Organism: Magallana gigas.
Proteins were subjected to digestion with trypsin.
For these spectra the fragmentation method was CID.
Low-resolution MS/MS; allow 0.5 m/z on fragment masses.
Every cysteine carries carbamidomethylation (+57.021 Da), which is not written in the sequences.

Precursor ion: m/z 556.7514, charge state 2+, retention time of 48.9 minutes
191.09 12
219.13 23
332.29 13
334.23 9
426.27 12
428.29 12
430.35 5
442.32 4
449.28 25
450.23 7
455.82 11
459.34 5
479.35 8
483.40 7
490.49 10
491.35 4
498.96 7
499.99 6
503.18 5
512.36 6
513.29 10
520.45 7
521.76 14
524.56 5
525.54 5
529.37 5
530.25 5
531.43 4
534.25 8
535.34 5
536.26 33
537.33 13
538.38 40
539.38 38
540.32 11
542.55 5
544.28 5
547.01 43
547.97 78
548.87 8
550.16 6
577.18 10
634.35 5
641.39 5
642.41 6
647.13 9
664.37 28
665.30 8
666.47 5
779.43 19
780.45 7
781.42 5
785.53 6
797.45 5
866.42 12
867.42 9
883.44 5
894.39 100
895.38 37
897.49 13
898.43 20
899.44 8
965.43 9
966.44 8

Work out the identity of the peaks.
[(894.39, "y(9)"), (547.97, "precursor-H2O++"), (536.26, "y(6)"), (664.37, "y(7)"), (449.28, "b(4)"), (219.13, "b(2)"), (779.43, "y(8)"), (332.29, "y(4)"), (537.33, "y(6) M+1"), (191.09, "a(2)"), (577.18, "b(5)"), (965.43, "y(10)"), (334.23, "b(3)"), (665.30, "y(7) M+1"), (966.44, "b(10)"), (479.35, "y(5)"), (780.45, "y(8) M+1"), (483.40, "y(10)++"), (450.23, "b(4) M+1"), (634.35, "b(6)")]

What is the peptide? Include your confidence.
{"FADDQGFGGAK": "99%"}